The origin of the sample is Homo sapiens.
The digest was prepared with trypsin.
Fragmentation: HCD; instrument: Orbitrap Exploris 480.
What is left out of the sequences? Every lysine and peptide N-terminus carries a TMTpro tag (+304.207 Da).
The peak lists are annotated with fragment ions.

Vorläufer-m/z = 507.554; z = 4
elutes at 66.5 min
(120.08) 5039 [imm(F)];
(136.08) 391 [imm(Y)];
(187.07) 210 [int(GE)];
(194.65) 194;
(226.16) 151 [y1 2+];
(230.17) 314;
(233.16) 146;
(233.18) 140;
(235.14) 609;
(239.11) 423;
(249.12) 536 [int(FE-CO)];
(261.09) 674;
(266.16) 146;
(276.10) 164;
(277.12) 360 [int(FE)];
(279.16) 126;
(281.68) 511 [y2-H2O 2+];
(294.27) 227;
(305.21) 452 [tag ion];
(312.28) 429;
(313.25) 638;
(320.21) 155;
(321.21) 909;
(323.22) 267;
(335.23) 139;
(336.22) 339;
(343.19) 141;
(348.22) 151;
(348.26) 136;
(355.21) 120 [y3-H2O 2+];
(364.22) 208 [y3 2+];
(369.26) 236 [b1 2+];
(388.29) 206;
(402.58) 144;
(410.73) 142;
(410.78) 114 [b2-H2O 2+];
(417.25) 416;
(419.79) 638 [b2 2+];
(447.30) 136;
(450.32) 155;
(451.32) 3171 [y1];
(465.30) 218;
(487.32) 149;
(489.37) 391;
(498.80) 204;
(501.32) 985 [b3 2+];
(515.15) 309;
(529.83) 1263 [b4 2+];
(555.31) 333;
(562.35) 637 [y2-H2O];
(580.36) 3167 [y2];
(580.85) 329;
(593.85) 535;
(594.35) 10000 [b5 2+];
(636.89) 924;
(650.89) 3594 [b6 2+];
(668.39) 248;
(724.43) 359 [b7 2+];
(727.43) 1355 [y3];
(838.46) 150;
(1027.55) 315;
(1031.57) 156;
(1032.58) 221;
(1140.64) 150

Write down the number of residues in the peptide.
Residues: 9.

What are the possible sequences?
1) KTYGEIFEK	0.99

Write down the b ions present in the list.
b1, b2, b3, b4, b5, b6 and b7.

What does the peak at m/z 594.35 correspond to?
m/z 594.35 is b5 2+: the first 5 residues (KTYGE), charge 2+.

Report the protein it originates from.
NADH dehydrogenase [ubiquinone] 1 subunit C2 (NDUFC2, O95298), residues 106 to 114.